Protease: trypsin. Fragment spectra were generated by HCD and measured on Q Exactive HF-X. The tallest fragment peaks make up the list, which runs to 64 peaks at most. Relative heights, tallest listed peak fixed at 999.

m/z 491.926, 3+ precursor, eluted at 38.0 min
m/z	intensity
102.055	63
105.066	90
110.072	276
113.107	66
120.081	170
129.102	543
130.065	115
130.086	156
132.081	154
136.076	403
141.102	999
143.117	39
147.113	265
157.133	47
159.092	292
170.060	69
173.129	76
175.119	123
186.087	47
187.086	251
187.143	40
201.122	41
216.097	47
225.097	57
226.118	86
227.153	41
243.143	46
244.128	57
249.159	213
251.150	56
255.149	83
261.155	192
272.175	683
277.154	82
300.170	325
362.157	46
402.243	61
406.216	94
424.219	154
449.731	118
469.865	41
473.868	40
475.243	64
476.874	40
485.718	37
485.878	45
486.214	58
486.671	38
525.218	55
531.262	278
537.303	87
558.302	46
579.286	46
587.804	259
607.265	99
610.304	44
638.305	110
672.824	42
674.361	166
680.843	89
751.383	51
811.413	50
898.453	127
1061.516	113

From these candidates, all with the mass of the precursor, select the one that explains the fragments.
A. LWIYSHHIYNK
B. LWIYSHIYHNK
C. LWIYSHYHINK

It is A, LWIYSHHIYNK. b and y ion matches: 14 for A, 12 for B and 12 for C.

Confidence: firm
Matched peaks: y_1 +K 147.113; y_2 +N 261.155; y_3 +Y 424.219; y_4 +I 537.303; y_5 +H 674.361; y_6 +H 811.413; y_6++ 406.216; y_7 +S 898.453; y_7++ 449.731; y_8 +Y 1061.516; y_8++ 531.262; y_9++ +I 587.804; y_10++ +W 680.843; b_2 +LW 300.170; y_1-H2O 129.102; y_1-NH3 130.086; y_2-H2O 243.143; y_2-NH3 244.128; y_9-NH3++ 579.286; b_4-H2O 558.302; a_2 272.175; internal SH 225.097; internal IY-CO 249.159; internal HI 251.150; internal IY 277.154; internal SHH 362.157; internal SHHI 475.243; internal YSHH 525.218; immonium H 110.072; immonium Y 136.076; immonium W 159.092